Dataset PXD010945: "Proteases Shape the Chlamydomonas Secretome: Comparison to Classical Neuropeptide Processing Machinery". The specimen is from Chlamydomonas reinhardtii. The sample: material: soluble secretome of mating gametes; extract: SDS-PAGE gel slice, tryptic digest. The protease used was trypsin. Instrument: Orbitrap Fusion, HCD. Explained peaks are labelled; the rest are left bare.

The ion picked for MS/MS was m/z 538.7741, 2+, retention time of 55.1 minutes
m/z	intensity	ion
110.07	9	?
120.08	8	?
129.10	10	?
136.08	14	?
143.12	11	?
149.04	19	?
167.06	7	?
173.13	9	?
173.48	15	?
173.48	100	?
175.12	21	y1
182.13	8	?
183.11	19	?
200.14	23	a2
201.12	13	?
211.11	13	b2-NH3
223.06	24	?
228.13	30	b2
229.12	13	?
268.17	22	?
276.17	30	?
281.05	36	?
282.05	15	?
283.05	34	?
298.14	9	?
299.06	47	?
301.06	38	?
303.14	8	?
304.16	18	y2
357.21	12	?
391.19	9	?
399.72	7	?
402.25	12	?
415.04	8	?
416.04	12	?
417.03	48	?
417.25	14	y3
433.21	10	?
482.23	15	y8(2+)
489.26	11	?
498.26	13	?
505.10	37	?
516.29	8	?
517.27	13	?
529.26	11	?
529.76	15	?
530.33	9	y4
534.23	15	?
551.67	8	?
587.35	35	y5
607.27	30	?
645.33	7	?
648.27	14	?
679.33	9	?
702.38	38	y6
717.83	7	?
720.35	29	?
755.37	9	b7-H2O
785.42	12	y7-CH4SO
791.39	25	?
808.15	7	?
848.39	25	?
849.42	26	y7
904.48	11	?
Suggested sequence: LNM[Oxidation]DGLLER (high)
Modified residues: oxidation on M3; Formula: C44H77N13O16S; Calculated mass: 1075.5332 Da; Error: +0.4 ppm; Bonds covered: 8 of 8; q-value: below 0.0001; Precursor neutral mass: 1075.534 Da; Order not fixed by the main ion series: none